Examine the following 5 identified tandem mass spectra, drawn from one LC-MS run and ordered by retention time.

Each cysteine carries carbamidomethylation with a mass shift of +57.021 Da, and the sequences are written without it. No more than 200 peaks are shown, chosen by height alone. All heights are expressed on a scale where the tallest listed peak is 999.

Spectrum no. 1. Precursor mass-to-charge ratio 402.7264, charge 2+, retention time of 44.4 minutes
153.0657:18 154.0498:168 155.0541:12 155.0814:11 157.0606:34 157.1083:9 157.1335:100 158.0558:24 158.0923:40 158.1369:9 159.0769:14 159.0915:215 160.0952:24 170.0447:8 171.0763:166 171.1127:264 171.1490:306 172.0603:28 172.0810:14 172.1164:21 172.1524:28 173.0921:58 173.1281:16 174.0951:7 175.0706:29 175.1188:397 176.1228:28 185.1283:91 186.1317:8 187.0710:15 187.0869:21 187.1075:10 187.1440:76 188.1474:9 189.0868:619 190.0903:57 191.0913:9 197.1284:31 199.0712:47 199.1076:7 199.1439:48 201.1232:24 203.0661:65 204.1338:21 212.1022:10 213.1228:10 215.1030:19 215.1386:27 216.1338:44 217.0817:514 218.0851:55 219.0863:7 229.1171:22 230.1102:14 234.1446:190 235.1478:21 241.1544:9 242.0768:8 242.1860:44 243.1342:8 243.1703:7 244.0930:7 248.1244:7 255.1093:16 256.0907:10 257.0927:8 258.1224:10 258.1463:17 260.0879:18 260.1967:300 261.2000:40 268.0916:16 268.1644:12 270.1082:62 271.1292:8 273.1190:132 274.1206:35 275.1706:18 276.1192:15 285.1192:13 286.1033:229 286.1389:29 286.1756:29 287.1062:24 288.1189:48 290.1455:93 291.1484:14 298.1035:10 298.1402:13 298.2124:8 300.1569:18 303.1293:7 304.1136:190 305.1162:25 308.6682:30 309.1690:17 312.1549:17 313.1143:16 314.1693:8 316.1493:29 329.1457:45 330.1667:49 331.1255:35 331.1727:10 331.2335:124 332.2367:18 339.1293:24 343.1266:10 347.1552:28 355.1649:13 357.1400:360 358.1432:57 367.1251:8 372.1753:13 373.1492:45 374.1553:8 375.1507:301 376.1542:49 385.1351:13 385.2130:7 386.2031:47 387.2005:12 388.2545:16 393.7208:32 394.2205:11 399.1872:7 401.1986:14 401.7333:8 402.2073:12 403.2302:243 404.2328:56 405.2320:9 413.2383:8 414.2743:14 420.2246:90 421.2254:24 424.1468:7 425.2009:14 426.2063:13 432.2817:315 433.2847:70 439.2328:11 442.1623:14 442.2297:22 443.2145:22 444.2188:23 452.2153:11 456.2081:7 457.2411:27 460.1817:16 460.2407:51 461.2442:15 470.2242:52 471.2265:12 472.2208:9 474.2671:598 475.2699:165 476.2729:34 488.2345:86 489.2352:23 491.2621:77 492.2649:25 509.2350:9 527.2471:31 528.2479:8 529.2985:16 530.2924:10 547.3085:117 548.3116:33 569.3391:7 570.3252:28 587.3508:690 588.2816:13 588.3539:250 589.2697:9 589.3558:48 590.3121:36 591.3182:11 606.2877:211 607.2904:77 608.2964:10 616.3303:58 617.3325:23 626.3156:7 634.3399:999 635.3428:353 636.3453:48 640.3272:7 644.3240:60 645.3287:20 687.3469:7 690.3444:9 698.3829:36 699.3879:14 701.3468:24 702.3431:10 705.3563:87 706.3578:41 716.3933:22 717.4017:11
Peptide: GLSDTALK - high, 99%
Precursor mass error: -0.8 ppm | Observed mass: 803.438 Da
Peak identities:
171.1127: b2
242.1860: y2-H2O
243.1703: y2-NH3
258.1463: b3
260.1967: y2
261.2000: y2 iso1
268.1644: int(TAL-H2O)
270.1082: int(DTA-H2O)
286.1033: int(SDT-H2O)
286.1756: int(TAL)
287.1062: int(SDT-H2O) iso1
288.1189: int(DTA)
298.1402: int(LSD-H2O)
304.1136: int(SDT)
305.1162: int(SDT) iso1
308.6682: y6-H2O 2+
309.1690: y6-H2O 2+ iso1
316.1493: int(LSD)
331.2335: y3
332.2367: y3 iso1
355.1649: b4-H2O
375.1507: int(SDTA)
376.1542: int(SDTA) iso1
393.7208: precursor-H2O 2+
394.2205: precursor-H2O 2+ iso1
414.2743: y4-H2O
432.2817: y4
433.2847: y4 iso1
456.2081: b5-H2O
527.2471: b6-H2O
528.2479: b6-H2O iso1
529.2985: y5-H2O
547.3085: y5
548.3116: y5 iso1
616.3303: y6-H2O
617.3325: y6-H2O iso1
634.3399: y6
635.3428: y6 iso1
636.3453: y6 iso2
640.3272: b7-H2O
Apparently also in the isolation window: SELAIDR (2+, m/z 402.22): y1 175.1188, b2 217.0817, y2 290.1455, b3 330.1667, y3 403.2302, y4 474.2671, y5 587.3508, y6 716.3933

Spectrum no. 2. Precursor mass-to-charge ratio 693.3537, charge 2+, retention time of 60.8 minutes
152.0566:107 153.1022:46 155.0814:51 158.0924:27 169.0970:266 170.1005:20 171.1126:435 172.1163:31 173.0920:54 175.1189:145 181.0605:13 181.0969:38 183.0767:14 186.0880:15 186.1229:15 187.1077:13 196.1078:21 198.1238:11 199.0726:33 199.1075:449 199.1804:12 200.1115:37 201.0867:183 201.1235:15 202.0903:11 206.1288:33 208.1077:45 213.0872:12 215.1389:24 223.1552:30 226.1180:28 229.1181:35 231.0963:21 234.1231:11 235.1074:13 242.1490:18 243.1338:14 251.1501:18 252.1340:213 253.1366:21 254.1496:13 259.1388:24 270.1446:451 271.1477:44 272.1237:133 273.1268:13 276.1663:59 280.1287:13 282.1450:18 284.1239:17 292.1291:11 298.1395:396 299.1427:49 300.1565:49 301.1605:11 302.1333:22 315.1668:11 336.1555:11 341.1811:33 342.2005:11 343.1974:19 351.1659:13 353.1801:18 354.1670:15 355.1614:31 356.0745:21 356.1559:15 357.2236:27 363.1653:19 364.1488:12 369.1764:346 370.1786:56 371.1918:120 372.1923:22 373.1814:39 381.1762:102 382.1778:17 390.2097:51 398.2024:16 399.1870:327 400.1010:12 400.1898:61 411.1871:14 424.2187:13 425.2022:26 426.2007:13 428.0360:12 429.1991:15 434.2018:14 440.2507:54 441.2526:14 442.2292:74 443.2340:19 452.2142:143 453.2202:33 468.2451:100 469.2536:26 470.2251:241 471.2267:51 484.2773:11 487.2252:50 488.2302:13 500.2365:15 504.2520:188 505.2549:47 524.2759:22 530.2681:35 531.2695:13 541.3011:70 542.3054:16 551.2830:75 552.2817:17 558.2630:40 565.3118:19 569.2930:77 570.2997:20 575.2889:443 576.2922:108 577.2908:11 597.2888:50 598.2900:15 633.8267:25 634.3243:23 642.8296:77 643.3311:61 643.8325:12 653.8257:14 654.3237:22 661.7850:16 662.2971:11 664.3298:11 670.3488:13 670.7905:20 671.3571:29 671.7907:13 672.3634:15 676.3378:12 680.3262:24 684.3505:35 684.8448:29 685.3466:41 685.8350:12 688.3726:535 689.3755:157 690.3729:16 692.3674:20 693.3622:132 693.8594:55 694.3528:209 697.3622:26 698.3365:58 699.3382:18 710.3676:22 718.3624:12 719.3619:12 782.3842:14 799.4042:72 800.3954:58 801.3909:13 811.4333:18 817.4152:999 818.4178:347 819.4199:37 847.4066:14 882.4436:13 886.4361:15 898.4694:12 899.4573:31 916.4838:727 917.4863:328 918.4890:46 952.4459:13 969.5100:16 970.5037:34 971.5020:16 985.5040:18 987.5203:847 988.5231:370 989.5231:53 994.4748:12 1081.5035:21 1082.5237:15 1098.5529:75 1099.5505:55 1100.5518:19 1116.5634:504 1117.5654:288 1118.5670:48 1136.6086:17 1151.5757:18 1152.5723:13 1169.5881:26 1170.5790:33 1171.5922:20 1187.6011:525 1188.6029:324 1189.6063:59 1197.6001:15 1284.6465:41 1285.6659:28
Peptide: TPAEAVELANNTR - high, 99%
Precursor mass error: -1.3 ppm | Observed mass: 1384.693 Da
Peak identities:
158.0924: y1-NH3
169.0970: int(PA)
170.1005: int(PA) iso1
171.1126: a2
172.1163: a2 iso1
173.0920: int(AE-CO)
175.1189: y1
181.0969: b2-H2O
183.0767: int(AE-H2O)
186.0880: int(AN)
199.1075: b2
200.1115: b2 iso1
201.0867: int(AE)
201.1235: int(VE-CO)
202.0903: int(AE) iso1
215.1389: int(EL-CO)
229.1181: int(VE)
242.1490: a3
243.1338: int(EL)
252.1340: b3-H2O
253.1366: b3-H2O iso1
259.1388: y2-NH3
270.1446: b3
271.1477: b3 iso1
272.1237: int(AEA)
273.1268: int(AEA) iso1
276.1663: y2
280.1287: int(PAE-H2O)
282.1450: int(EAV-H2O)
298.1395: int(PAE)
299.1427: int(PAE) iso1
300.1565: int(EAV)
301.1605: int(EAV) iso1
342.2005: int(VEL)
369.1764: int(PAEA)
370.1786: int(PAEA) iso1
371.1918: a4
372.1923: a4 iso1
373.1814: y3-NH3
381.1762: b4-H2O
382.1778: b4-H2O iso1
390.2097: y3
399.1870: b4
400.1898: b4 iso1
429.1991: int(EAVE)
442.2292: a5
443.2340: a5 iso1
452.2142: b5-H2O
453.2202: b5-H2O iso1
468.2451: int(PAEAV)
470.2251: b5
471.2267: b5 iso1
487.2252: y4-NH3
488.2302: y4-NH3 iso1
504.2520: y4
505.2549: y4 iso1
541.3011: a6
542.3054: a6 iso1
551.2830: b6-H2O
552.2817: b6-H2O iso1
558.2630: y5-NH3
569.2930: b6
570.2997: b6 iso1
575.2889: y5
576.2922: y5 iso1
577.2908: y5 iso2
597.2888: int(PAEAVE)
598.2900: int(PAEAVE) iso1
633.8267: y12-H2O 2+
634.3243: y12-H2O 2+ iso1
642.8296: y12 2+
643.3311: y12 2+ iso1
643.8325: y12 2+ iso2
680.3262: b7-H2O
684.3505: precursor-H2O 2+
688.3726: y6
689.3755: y6 iso1
690.3729: y6 iso2
698.3365: b7
699.3382: b7 iso1
799.4042: y7-H2O
800.3954: y7-NH3
817.4152: y7
818.4178: y7 iso1
819.4199: y7 iso2
898.4694: y8-H2O
899.4573: y8-NH3
916.4838: y8
917.4863: y8 iso1
918.4890: y8 iso2
969.5100: y9-H2O
987.5203: y9
988.5231: y9 iso1
989.5231: y9 iso2
1098.5529: y10-H2O
1099.5505: y10-H2O iso1
1100.5518: y10-H2O iso2
1116.5634: y10
1117.5654: y10 iso1
1118.5670: y10 iso2
1169.5881: y11-H2O
1170.5790: y11-NH3
1171.5922: y11-NH3 iso1
1187.6011: y11
1188.6029: y11 iso1
1189.6063: y11 iso2
1284.6465: y12

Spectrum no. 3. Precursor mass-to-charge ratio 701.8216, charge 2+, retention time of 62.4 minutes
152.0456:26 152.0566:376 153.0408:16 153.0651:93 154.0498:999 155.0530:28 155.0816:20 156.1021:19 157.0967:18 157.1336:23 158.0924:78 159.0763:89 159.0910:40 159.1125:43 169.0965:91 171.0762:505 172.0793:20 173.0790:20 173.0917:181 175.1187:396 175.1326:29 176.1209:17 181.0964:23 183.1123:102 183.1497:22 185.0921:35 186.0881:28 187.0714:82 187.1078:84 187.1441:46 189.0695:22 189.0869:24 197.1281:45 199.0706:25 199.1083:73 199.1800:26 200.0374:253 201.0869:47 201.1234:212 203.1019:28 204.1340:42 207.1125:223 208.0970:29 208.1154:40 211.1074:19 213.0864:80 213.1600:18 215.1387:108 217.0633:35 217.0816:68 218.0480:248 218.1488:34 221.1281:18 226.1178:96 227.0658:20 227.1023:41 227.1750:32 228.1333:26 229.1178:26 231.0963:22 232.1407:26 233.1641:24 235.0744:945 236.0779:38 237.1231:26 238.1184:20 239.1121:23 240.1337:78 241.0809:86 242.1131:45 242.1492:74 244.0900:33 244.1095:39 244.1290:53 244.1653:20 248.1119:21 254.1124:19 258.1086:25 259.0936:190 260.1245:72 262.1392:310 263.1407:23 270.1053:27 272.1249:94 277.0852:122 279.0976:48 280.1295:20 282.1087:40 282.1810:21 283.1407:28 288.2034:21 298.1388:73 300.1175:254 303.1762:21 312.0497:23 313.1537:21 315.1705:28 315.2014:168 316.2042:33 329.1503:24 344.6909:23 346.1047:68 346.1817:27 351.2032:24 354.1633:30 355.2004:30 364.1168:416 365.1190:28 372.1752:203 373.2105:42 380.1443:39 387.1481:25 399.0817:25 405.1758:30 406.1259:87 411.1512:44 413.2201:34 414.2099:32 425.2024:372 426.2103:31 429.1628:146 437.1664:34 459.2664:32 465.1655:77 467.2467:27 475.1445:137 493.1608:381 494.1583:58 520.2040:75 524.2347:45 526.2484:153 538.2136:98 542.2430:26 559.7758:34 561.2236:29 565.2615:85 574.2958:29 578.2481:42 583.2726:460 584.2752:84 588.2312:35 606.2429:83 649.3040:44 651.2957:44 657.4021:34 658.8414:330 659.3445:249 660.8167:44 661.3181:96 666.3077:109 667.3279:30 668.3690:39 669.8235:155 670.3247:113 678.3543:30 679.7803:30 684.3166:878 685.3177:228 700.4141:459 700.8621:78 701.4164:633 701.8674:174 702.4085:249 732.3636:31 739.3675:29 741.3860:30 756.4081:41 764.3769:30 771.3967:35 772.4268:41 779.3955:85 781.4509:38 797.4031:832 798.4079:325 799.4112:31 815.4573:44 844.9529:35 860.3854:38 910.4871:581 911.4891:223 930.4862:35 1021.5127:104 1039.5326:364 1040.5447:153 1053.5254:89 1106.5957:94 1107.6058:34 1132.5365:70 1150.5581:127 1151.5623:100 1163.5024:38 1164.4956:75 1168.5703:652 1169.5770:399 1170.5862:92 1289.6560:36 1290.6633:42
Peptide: SM[Oxidation]EEIITGTYDK - high, 99%
Precursor mass error: -3.4 ppm | Observed mass: 1401.629 Da
Peak identities:
159.0763: int(TG)
171.0762: b2-CH4SO
172.0793: b2-CH4SO iso1
187.1441: int(IT-CO)
197.1281: int(IT-H2O)
199.1800: int(II-CO)
215.1387: int(IT)
217.0633: b2-H2O
227.1750: int(II)
231.0963: int(EE-CO)
235.0744: b2
236.0779: b2 iso1
241.0809: int(EE-H2O)
242.1131: int(TGT-H2O)
244.1290: y2-H2O
259.0936: int(EE)
260.1245: int(TGT)
262.1392: y2
263.1407: y2 iso1
277.0852: int(M[Oxidation]E)
279.0976: int(YD)
300.1175: b3-CH4SO
346.1047: b3-H2O
354.1633: int(EEI-H2O)
364.1168: b3
365.1190: b3 iso1
372.1752: int(EEI)
373.2105: int(ITGT)
380.1443: int(TYD)
406.1259: int(M[Oxidation]EE)
425.2024: y3
429.1628: b4-CH4SO
437.1664: int(GTYD)
465.1655: a4
475.1445: b4-H2O
493.1608: b4
526.2484: y4
542.2430: b5-CH4SO
565.2615: y5-H2O
578.2481: a5
583.2726: y5
584.2752: y5 iso1
588.2312: b5-H2O
606.2429: b5
649.3040: y11-H2O 2+
666.3077: y6-H2O
669.8235: precursor-CH4SO 2+
670.3247: precursor-CH4SO 2+ iso1
684.3166: y6
685.3177: y6 iso1
779.3955: y7-H2O
797.4031: y7
798.4079: y7 iso1
799.4112: y7 iso2
910.4871: y8
911.4891: y8 iso1
1021.5127: y9-H2O
1039.5326: y9
1040.5447: y9 iso1
1150.5581: y10-H2O
1151.5623: y10-H2O iso1
1168.5703: y10
1169.5770: y10 iso1
1170.5862: y10 iso2

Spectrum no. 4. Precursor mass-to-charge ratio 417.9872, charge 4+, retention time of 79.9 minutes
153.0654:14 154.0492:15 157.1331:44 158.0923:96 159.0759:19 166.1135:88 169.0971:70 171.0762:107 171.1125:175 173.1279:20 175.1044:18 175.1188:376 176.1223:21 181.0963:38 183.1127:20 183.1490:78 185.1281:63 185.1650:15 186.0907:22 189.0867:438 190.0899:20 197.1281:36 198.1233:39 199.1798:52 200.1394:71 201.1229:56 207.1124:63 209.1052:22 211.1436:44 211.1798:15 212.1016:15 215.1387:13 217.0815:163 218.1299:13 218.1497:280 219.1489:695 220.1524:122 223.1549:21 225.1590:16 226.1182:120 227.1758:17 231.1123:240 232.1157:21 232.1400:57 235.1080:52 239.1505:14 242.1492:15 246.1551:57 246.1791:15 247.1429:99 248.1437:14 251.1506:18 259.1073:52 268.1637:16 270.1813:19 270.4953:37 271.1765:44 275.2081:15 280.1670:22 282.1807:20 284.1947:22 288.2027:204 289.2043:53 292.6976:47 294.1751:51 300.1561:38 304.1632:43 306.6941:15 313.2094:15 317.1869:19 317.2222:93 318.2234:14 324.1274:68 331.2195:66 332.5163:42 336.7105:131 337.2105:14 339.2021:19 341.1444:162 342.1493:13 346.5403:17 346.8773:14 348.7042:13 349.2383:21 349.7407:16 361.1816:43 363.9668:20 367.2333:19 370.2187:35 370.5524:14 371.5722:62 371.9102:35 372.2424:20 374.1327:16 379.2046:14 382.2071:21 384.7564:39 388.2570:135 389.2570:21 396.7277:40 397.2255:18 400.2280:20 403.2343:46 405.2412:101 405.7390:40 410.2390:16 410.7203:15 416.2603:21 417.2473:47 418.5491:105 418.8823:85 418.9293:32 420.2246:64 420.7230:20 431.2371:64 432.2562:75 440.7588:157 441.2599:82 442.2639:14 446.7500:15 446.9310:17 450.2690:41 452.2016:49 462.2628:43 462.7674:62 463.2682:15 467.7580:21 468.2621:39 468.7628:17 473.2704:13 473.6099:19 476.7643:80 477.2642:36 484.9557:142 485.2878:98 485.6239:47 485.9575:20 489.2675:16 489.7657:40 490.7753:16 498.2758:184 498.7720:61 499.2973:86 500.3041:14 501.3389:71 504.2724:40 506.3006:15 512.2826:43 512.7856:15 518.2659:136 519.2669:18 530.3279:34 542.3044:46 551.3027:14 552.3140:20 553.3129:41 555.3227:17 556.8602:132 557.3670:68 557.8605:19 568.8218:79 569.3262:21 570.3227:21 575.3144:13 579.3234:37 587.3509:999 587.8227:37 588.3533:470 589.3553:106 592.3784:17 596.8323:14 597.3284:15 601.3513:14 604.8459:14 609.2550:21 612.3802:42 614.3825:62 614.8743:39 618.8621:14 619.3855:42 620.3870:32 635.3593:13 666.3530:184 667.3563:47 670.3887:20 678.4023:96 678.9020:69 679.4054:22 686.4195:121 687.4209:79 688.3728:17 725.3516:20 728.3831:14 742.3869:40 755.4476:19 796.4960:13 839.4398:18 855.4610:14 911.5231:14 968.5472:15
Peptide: DTPQDVRDKIIAVAK - high, 99%
Precursor mass error: -0.6 ppm | Observed mass: 1667.920 Da
Peak identities:
189.0867: a2
190.0899: a2 iso1
200.1394: y2-H2O
201.1229: y2-NH3
217.0815: b2
218.1497: y2
363.9668: y13 4+
371.5722: y10 3+
371.9102: y10 3+ iso1
372.2424: y10 3+ iso2
388.2570: y4
389.2570: y4 iso1
484.9557: y13 3+
485.2878: y13 3+ iso1
485.6239: y13 3+ iso2
485.9575: y13 3+ iso3
501.3389: y5
556.8602: y10 2+
557.3670: y10 2+ iso1
678.4023: y12 2+
678.9020: y12 2+ iso1
679.4054: y12 2+ iso2

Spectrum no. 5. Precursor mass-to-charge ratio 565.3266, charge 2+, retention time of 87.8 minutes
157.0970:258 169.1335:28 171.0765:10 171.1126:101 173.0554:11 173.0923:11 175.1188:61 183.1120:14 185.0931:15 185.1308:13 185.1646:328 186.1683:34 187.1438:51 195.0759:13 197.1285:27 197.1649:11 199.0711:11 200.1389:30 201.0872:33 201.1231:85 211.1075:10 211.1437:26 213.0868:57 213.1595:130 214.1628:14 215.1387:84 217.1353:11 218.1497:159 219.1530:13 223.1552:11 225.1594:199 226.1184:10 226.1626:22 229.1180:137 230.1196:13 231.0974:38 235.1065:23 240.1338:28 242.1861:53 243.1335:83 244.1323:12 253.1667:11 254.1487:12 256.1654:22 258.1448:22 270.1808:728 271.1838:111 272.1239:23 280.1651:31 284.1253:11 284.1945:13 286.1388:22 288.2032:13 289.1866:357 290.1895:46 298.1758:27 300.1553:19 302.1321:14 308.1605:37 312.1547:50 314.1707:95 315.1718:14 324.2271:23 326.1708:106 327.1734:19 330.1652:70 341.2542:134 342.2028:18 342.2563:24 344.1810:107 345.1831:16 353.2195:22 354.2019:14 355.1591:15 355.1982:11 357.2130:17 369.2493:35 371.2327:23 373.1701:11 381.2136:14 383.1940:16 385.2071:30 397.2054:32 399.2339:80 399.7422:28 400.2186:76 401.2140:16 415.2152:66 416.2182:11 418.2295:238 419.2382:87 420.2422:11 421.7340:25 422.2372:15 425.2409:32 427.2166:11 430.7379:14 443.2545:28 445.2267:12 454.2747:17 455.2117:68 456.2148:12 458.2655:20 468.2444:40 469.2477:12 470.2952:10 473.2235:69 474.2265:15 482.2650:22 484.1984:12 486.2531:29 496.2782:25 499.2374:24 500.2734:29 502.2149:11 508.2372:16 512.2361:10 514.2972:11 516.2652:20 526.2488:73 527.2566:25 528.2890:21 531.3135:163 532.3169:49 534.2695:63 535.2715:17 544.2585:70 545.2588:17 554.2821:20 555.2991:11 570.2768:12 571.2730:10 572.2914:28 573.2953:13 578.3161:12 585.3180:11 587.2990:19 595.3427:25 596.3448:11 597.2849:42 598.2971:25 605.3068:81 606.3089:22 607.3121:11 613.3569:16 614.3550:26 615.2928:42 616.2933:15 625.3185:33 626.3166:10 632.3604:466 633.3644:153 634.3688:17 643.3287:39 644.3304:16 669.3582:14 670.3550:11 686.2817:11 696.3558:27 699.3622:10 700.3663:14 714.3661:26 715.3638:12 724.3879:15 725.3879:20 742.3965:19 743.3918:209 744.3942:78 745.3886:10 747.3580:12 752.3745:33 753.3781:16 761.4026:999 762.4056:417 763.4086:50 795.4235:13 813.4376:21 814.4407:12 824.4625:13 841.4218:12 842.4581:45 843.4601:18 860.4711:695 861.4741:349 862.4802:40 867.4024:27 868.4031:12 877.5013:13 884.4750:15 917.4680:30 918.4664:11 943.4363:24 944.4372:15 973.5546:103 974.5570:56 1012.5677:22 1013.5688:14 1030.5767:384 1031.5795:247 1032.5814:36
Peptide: VGLVETLEAAK - high, 99%
Precursor mass error: -0.3 ppm | Observed mass: 1128.639 Da
Peak identities:
157.0970: b2
171.1126: int(GL)
173.0923: int(EA-CO)
185.1646: int(LV-CO)
186.1683: int(LV-CO) iso1
187.1438: int(TL-CO)
197.1285: int(TL-H2O)
200.1389: y2-H2O
201.0872: int(EA)
201.1231: y2-NH3
211.1075: int(VE-H2O)
213.0868: int(ET-H2O)
213.1595: int(LV)
214.1628: int(LV) iso1
215.1387: int(TL)
218.1497: y2
219.1530: y2 iso1
229.1180: int(VE)
230.1196: int(VE) iso1
231.0974: int(ET)
242.1861: a3
243.1335: int(LE)
270.1808: b3
271.1838: b3 iso1
272.1239: int(EAA)
289.1866: y3
290.1895: y3 iso1
312.1547: int(VET-H2O)
314.1707: int(LEA)
315.1718: int(LEA) iso1
326.1708: int(ETL-H2O)
327.1734: int(ETL-H2O) iso1
330.1652: int(VET)
341.2542: a4
342.2028: int(LVE)
342.2563: a4 iso1
344.1810: int(ETL)
345.1831: int(ETL) iso1
369.2493: b4
385.2071: int(LEAA)
400.2186: y4-H2O
415.2152: int(TLEA)
416.2182: int(TLEA) iso1
418.2295: y4
421.7340: y8-H2O 2+
422.2372: y8-H2O 2+ iso1
430.7379: y8 2+
473.2235: int(ETLE)
474.2265: int(ETLE) iso1
531.3135: y5
532.3169: y5 iso1
614.3550: y6-H2O
632.3604: y6
633.3644: y6 iso1
634.3688: y6 iso2
743.3918: y7-H2O
744.3942: y7-H2O iso1
761.4026: y7
762.4056: y7 iso1
763.4086: y7 iso2
842.4581: y8-H2O
843.4601: y8-H2O iso1
860.4711: y8
861.4741: y8 iso1
862.4802: y8 iso2
973.5546: y9
974.5570: y9 iso1
1012.5677: y10-H2O
1013.5688: y10-H2O iso1
1030.5767: y10
1031.5795: y10 iso1
1032.5814: y10 iso2

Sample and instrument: Species in the dataset: Alteromonas macleodii and Ruegeria pomeroyi DSS-3. Protein cleavage by trypsin. Analysis was carried out on Orbitrap Fusion.